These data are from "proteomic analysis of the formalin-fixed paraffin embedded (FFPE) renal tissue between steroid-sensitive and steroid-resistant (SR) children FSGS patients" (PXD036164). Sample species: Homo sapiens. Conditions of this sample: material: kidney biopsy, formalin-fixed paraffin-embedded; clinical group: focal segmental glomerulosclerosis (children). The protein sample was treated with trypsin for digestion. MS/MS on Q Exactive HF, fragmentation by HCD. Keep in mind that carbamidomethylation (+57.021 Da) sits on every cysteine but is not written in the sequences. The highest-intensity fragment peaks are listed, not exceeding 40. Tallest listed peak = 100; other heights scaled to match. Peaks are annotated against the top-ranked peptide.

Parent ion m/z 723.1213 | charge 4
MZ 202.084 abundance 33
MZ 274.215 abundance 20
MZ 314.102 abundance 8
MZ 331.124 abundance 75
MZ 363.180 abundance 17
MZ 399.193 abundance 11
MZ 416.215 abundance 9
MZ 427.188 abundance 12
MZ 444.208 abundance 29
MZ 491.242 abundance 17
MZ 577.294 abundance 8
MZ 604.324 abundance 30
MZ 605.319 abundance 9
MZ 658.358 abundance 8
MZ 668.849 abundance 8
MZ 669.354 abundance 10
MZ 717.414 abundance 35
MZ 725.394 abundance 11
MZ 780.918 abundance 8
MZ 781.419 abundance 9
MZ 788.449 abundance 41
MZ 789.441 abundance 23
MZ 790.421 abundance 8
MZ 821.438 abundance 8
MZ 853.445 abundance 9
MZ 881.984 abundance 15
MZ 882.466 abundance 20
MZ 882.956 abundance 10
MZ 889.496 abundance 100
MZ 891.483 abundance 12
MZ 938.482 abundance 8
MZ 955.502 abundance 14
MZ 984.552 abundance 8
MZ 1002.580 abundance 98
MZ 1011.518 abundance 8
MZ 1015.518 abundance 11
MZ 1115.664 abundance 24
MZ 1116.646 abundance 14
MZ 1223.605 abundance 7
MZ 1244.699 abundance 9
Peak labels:
274.215 y2 +IK[+14.0157]
821.438 y7
1015.518 y9 +GH
1223.605 y11 +AH
668.849 y12²⁺ +L
725.394 y13²⁺ +L
853.445 y15²⁺ +QQ
955.502 y17²⁺ +FG
780.918 y14-NH3²⁺
669.354 y12²⁺ isotope
781.419 y14-NH3²⁺ isotope
Matches:
- AGTFQAFEQFGQQLLAHGHYASPEIK[+14.0157]: speculative, 20%
- AGTFQAFEQFGQQLLAHGHYASPE[+14.0157]IK: speculative, 15%
- something unlisted: fair, 65%
Precursor neutral mass: 2888.456 Da